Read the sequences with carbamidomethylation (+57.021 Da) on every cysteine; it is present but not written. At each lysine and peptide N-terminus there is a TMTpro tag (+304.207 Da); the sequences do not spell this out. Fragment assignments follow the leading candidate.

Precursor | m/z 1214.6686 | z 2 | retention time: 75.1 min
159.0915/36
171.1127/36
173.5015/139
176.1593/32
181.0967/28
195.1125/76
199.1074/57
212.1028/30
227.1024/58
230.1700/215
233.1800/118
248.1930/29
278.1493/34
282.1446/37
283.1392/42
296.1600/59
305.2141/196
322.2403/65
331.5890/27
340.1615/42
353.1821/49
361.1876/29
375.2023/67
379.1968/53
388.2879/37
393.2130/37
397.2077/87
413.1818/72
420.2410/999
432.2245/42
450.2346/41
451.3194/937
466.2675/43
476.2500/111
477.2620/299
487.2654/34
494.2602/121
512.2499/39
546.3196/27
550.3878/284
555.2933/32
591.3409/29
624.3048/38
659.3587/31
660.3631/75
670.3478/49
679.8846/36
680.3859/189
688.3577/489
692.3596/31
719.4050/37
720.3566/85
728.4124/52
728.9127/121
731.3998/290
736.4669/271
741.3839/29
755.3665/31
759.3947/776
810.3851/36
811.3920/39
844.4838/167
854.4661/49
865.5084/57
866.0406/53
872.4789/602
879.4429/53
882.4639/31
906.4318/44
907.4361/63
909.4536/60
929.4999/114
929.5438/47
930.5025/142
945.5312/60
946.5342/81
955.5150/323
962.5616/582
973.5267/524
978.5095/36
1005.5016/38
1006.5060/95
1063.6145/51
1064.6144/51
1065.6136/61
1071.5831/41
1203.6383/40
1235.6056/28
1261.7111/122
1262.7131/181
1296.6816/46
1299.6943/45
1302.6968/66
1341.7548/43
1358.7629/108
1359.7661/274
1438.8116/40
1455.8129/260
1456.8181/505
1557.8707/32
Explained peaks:
451.32	y1+
550.39	y2+
736.47	y3+
865.51	y4+
962.56	y5+
1063.61	y6+
1261.71	y8+
1358.76	y9+
679.88	y9++
1455.81	y10+
728.41	y10++
420.24	b1+
477.26	b2+
688.36	b4+
759.39	b5+
872.48	b6+
973.53	b7+
945.53	y5-NH3+
719.41	y10-H2O++
670.35	b4-H2O+
741.38	b5-H2O+
854.47	b6-H2O+
955.52	b7-H2O+
546.32	a3+
660.36	a4+
731.40	a5+
844.48	a6+
171.11	internal TP-CO
181.10	internal TP-H2O
195.11	internal PP
199.11	internal TP
212.10	internal PN
227.10	internal PE
278.15	internal TPP-H2O
283.14	internal PNA
296.16	internal TPP
340.16	internal GPNA
393.21	internal TPPP
397.21	internal PPTT
413.18	internal PEW
494.26	internal PPPTT
512.25	internal PEWV
159.09	imm. W
305.21	tag ion
1064.61	y6+ iso1
1065.61	y6+ iso2
1262.71	y8+ iso1
Shortlist:
- DGPNALTPPPTTPEWVK [99%]
Modified residues: only the fixed ones
Theoretical neutral mass: 2427.3295 Da
Precursor error: -2.8 ppm
Matched intensity: 70%
Order not fixed by the main ion series: P3-N4, P10-T11

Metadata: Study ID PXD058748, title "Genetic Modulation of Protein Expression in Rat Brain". The analysed material came from Rattus norvegicus. Experimental condition: material: whole brain. Digestion protease: trypsin. Instrument: Orbitrap Fusion, HCD.